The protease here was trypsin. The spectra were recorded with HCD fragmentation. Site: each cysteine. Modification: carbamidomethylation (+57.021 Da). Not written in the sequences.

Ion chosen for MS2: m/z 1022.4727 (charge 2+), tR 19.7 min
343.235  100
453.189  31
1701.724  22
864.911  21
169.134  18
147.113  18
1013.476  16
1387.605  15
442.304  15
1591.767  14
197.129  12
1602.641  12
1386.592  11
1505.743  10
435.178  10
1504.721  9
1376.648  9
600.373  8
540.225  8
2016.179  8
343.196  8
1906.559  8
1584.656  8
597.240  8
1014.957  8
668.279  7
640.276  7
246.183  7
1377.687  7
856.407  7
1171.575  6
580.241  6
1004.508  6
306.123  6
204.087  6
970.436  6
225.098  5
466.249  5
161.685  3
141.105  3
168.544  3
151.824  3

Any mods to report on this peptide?
No, none to report.

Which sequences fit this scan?
EWHSGASGGGNTSSESAVPVK
Match confidence: secure, 99%

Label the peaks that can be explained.
y(1) +K = 147.113, y(2) +V = 246.183, y(3) +P = 343.235, y(4) +V = 442.304, y(6) +SA = 600.373, y(15) = 1376.648, y(17) +GA = 1504.721, y(18) +S = 1591.767, y(19)²⁺ +H = 864.911, b(3) +EWH = 453.189, b(4) +S = 540.225, b(5) +G = 597.240, b(6) +A = 668.279, b(17) = 1602.641, b(18) +V = 1701.724, y(19)-NH3²⁺ = 856.407, b(3)-H2O = 435.178, b(17)-H2O = 1584.656, prec-H2O²⁺ = 1013.476, internal VP-CO = 169.134, internal VP = 197.129, internal HS = 225.098

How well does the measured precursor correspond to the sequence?
Taking 1022.4720 as the calculated m/z, the error equals +0.7 ppm.

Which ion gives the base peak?
The peak at m/z 343.235 comes from y(3), that is, the last 3 residues (PVK), charge 1+.